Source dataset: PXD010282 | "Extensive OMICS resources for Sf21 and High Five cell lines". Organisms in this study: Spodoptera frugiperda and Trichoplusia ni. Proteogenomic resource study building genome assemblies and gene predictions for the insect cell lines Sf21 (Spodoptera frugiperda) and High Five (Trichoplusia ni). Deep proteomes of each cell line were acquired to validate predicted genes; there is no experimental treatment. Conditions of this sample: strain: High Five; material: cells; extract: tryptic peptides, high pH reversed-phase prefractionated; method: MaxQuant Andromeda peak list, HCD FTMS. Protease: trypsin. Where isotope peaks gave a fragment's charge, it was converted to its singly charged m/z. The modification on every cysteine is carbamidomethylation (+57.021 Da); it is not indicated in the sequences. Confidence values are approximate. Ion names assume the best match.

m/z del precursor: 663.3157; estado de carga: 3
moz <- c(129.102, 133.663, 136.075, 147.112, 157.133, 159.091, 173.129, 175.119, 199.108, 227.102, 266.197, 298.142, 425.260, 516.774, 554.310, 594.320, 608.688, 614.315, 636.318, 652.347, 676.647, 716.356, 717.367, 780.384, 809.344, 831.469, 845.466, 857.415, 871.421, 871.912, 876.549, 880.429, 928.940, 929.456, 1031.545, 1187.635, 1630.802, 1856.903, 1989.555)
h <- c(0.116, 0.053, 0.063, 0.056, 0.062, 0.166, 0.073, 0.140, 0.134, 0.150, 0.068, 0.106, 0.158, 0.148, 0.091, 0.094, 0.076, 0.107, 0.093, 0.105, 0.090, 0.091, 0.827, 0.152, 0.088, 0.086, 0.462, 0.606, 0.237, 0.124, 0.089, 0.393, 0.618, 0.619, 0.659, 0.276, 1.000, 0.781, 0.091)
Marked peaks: 175.119 is y1+ +R; 425.260 is y3+ +HL; 554.310 is y4+ +E; 717.367 is y5+ +Y; 845.466 is y6+ +K; 1031.545 is y7+ +W; 1187.635 is y9+ +GV; 594.320 is y9++; 716.356 is y11++ +DE; 780.384 is y12++ +Q; 1630.802 is y13+ +A; 880.429 is y14++ +E; 1856.903 is y15+ +P; 928.940 is y15++; 871.421 is y14-H2O++; 871.912 is y14-NH3++; 199.108 is internal PE-CO; 227.102 is internal PE; 298.142 is internal PEA; 136.075 is Imm-Y; 159.091 is Imm-W
Best match: MPEAQDEGVWKYEHLR
Assignment confidence: high
PTMs: none | Molecular formula: C88H130N24O27S | Monoisotopic mass: 1986.9258 Da | Mass error: -0.3 ppm | Bonds covered: 12 of 15 | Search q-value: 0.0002 | Observed mass: 1986.925 Da